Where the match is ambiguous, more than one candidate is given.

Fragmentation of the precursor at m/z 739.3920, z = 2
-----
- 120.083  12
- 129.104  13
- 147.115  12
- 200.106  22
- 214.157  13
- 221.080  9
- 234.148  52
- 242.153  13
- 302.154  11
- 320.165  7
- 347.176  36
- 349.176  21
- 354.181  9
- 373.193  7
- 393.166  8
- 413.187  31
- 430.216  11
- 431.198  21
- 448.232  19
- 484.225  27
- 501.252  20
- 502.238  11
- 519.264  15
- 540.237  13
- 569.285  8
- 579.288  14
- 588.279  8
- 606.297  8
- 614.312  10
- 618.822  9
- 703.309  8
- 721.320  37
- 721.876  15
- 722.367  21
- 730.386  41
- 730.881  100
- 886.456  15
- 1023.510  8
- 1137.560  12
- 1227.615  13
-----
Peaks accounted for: 129.104 = y(1)-18; 147.115 = y(1); 214.157 = a(2); 234.148 = y(2); 242.153 = b(2); 349.176 = y(3); 569.285 = y(10)^2; 579.288 = y(5); 614.312 = b(11)-17^2; 618.822 = y(11)^2; 730.386 = parent-18^2; 730.881 = parent-17^2; 886.456 = y(8); 1023.510 = y(9); 1137.560 = y(10); 1227.615 = b(11)-17
Sequences that fit:
  QLVNHGHIMVDSK (secure, 99%)
Formula: C63H104N20O19S | Monoisotopic mass: 1476.7507 Da | Mass error: +12.7 ppm | Bonds covered: 8 of 12 | Protein match: Small ribosomal subunit protein uS4 (rpsD, A0AB35G0T1) | Neutral mass: 1476.769 Da

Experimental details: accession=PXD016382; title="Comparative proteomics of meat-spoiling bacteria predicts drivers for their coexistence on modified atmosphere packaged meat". Digestion: trypsin. Acquisition: HCD on Q Exactive HF-X.